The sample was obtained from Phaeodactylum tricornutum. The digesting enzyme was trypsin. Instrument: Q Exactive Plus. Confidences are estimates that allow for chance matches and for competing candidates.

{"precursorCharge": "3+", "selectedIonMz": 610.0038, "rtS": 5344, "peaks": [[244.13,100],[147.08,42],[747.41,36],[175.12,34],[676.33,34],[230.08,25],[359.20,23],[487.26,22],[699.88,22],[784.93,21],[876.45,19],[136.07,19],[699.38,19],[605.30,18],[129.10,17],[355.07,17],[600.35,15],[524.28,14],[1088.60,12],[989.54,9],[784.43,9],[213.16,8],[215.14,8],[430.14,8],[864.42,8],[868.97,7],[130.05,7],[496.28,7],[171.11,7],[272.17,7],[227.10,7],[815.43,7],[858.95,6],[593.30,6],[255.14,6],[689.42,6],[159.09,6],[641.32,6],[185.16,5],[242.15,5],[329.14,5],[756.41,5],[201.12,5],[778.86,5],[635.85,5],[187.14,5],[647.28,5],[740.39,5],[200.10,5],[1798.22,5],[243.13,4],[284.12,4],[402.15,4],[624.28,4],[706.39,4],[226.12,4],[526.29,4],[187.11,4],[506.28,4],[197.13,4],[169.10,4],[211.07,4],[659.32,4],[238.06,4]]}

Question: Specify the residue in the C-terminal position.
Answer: Arginine, R.

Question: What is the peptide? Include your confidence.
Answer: DNVAQLVVLEFIQPSR
Reliability: 0.95

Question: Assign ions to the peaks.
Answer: y1 (175.12); b2 (230.08); b3 (329.14); y3 (359.20); y4 (487.26); y5 (600.35); b6 (641.32); y12-17^2 (706.39); b7 (740.39); y6 (747.41); y7 (876.45); y8 (989.54); y9 (1088.60)

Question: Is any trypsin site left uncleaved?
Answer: No missed sites.

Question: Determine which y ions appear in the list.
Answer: y1, y3, y4, y5, y6, y7, y8 and y9.

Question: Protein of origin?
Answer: Endonuclease/exonuclease/phosphatase domain-containing protein (PHATRDRAFT_42429, B7FR95), residues 427 to 442.